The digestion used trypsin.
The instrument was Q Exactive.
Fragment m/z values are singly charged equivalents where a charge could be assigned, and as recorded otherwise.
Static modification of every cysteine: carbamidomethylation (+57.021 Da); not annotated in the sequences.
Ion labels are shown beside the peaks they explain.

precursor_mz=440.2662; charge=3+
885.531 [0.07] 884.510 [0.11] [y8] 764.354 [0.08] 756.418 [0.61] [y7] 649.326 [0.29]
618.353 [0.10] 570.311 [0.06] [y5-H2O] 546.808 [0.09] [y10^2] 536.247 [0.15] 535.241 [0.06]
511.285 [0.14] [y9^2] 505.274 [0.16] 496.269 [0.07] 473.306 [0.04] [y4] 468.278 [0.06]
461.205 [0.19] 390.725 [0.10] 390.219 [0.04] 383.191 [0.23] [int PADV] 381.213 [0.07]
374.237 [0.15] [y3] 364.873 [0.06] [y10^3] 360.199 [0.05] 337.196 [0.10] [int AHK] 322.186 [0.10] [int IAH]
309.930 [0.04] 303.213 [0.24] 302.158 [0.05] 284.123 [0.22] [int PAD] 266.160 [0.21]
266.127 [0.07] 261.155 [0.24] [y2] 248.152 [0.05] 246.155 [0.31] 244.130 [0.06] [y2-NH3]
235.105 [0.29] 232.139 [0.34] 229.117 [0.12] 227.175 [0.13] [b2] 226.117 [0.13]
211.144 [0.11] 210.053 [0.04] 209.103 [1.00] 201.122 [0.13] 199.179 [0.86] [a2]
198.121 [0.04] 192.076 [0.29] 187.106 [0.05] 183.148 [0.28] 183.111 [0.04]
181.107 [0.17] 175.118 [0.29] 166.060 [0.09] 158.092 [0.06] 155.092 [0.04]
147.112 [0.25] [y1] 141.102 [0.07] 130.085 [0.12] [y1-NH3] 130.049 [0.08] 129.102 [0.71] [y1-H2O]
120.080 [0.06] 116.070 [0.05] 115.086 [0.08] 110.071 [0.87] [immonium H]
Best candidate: LIAHKPADVLNK 0.99
Chemical formula: C60H103N17O16
Monoisotopic mass: 1317.7769 Da
Matched intensity: 45%
Bond coverage: 8 of 11
Order not shown by the fragments: P6-D8